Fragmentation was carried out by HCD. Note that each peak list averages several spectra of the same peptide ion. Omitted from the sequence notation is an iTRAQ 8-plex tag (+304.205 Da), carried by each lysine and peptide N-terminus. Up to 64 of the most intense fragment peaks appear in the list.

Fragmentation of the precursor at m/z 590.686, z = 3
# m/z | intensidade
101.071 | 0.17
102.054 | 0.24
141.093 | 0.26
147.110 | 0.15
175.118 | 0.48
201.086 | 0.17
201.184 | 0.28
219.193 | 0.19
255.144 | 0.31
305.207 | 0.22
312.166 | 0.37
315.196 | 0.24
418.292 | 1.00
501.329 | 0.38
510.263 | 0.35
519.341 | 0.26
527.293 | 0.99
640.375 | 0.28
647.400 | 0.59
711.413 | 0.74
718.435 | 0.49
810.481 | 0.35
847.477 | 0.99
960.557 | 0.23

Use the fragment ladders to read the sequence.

Precursor record: m/z 590.686 | charge 3+ | neutral mass 1769.036 Da.

Take water plus a proton (19.018) as the start and read the y series from the C-terminus:
y1 175.118: +156.100 = R
y? 527.293: +352.175 = a gap, not read here
y? 640.375: +113.082 = L/I
y? 711.413: +71.038 = A
y? 810.481: +99.068 = V
Remaining mass between the last y ion and MH+: 959.56 = a gap, not read here

Reading the b ions from the N-terminus, with a proton (1.007) as the start:
b1 418.292: +417.285 = L/I with the terminal +304.21
b2 519.341: +101.049 = T
b3 647.400: +128.059 = Q
b4 718.435: +71.035 = A
b5 847.477: +129.042 = E
b6 960.557: +113.080 = L/I

Sequence with mass gaps: LTQAELVAL(352.175 Da)R. Leu and Ile weigh the same, so both are written L.

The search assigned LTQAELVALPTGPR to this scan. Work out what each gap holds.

- PTGP: calculated 352.175, observed 352.175
Calculated mass 1769.035 Da; observed 1769.036 Da.

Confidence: 0.99
Marked peaks: y1+ = 175.118; y5+ = 527.293; y6+ = 640.375; y7+ = 711.413; y8+ = 810.481; b1+ = 418.292; b2+ = 519.341; b3+ = 647.400; b4+ = 718.435; b5+ = 847.477; b6+ = 960.557; y2-NH3+ = 255.144; y3-NH3+ = 312.166; y5-NH3+ = 510.263; b2-H2O+ = 501.329; int(AE) = 201.086; imm(Q) = 101.071; imm(E) = 102.054; intact tag = 305.207